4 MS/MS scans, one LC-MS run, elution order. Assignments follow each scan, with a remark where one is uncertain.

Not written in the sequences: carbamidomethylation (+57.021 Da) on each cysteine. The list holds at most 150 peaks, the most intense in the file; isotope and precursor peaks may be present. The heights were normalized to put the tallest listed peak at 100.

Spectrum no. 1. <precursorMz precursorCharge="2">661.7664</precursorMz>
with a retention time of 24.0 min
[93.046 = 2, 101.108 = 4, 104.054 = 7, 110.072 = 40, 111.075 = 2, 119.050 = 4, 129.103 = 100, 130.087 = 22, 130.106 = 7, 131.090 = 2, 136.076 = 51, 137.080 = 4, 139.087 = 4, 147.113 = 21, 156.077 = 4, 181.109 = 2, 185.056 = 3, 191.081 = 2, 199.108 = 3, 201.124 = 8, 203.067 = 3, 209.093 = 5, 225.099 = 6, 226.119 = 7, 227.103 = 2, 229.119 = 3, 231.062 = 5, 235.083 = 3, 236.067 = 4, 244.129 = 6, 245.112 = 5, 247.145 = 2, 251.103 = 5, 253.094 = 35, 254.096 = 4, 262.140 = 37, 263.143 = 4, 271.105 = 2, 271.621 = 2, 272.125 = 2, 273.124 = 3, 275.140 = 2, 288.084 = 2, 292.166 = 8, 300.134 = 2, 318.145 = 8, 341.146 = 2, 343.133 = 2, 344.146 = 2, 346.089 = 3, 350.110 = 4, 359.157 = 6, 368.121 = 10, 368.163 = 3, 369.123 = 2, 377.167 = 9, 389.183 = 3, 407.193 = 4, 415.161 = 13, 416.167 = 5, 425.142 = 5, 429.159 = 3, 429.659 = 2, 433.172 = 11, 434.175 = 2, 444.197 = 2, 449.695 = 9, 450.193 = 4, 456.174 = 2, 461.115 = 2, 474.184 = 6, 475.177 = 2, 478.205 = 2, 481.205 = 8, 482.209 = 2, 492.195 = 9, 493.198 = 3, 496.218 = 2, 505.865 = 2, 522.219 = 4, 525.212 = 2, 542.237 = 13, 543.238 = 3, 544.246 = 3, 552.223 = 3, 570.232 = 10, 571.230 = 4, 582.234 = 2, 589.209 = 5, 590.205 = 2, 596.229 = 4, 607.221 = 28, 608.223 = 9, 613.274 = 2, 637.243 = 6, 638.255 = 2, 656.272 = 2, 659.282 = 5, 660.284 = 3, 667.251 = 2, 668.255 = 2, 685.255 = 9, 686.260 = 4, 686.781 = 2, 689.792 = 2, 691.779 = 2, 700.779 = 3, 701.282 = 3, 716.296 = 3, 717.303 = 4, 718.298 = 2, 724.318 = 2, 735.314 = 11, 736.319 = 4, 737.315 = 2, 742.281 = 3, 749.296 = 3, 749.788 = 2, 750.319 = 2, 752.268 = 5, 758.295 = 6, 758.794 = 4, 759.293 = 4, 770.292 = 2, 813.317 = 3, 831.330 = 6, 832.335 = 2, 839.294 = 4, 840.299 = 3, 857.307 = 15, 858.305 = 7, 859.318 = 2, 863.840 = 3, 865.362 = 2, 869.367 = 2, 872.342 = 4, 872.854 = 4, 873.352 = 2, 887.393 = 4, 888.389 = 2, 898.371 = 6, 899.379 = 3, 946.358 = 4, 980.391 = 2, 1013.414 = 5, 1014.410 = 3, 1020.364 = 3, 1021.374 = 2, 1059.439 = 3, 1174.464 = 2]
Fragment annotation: none made
Peptide call: unknown
Measured neutral mass: 1321.518 Da

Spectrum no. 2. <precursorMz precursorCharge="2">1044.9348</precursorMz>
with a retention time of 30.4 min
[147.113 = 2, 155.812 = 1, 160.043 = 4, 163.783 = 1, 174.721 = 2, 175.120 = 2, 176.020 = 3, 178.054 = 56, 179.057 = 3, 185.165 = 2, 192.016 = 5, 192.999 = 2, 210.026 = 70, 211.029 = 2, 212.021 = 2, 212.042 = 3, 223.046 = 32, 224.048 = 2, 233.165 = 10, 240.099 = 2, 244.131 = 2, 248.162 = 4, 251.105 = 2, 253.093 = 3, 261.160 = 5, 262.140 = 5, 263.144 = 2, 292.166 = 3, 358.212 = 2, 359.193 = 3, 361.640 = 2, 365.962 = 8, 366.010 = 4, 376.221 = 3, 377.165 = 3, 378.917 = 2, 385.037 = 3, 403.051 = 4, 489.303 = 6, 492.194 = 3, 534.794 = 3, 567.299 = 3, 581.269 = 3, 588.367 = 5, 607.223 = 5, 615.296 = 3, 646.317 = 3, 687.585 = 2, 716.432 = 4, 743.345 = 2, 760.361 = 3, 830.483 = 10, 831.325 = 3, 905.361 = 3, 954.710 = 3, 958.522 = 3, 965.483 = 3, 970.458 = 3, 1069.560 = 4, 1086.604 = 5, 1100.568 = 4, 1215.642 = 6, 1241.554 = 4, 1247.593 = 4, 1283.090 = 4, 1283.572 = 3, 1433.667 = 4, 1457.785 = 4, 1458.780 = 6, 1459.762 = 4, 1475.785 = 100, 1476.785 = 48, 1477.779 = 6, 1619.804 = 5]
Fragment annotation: none made
Peptide call: not identified
Measured neutral mass: 2087.855 Da

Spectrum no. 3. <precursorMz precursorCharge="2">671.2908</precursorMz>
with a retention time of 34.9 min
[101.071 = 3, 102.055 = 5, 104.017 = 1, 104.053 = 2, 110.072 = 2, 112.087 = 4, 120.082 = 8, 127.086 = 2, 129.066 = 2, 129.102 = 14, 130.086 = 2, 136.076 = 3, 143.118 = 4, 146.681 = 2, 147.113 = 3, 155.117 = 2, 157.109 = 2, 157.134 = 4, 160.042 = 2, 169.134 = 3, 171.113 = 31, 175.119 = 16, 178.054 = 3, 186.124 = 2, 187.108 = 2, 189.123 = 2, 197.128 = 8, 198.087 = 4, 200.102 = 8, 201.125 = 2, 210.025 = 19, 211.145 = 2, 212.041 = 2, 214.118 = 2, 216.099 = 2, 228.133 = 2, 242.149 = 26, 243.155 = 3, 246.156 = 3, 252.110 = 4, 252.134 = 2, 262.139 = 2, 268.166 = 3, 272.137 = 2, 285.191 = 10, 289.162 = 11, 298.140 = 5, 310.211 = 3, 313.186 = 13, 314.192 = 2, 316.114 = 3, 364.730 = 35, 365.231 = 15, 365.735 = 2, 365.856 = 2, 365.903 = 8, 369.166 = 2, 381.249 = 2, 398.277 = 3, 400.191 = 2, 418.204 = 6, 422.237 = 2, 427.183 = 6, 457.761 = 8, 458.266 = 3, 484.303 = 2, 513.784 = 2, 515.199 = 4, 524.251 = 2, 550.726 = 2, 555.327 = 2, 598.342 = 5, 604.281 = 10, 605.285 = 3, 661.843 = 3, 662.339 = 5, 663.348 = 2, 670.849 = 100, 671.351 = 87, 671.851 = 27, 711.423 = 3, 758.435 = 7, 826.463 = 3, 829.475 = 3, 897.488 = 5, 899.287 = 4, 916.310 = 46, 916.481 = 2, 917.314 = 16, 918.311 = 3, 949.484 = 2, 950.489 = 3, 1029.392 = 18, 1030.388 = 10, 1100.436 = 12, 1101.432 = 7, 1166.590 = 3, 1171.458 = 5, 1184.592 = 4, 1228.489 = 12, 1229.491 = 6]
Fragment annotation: none made
Peptide call: unknown
Measured neutral mass: 1340.567 Da

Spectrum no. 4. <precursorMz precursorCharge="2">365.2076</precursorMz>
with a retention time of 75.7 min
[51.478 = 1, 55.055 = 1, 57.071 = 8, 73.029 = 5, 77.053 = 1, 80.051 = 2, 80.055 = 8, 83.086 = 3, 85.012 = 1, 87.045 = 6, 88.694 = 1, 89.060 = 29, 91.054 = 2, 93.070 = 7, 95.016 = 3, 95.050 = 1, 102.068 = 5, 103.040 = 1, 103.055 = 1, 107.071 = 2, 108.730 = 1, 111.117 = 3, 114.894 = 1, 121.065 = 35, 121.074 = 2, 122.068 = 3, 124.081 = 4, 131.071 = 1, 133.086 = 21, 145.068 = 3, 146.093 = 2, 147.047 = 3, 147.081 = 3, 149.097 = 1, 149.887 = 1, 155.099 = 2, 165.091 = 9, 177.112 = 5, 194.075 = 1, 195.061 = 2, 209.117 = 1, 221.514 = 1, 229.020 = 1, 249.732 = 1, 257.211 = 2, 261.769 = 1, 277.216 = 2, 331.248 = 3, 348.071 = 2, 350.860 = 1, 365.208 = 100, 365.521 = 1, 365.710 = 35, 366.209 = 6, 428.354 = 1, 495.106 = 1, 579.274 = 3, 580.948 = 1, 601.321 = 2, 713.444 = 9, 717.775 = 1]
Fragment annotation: none made
Peptide call: no confident match
Measured neutral mass: 728.401 Da

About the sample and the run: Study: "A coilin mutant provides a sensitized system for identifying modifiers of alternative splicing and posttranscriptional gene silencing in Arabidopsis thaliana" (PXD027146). Sample origin: Arabidopsis thaliana. Recorded for this sample: strain: Col-0; material: seedlings; time: 2 weeks old. Digestion of the proteins employed trypsin. Instrument = Q Exactive; fragmentation = HCD.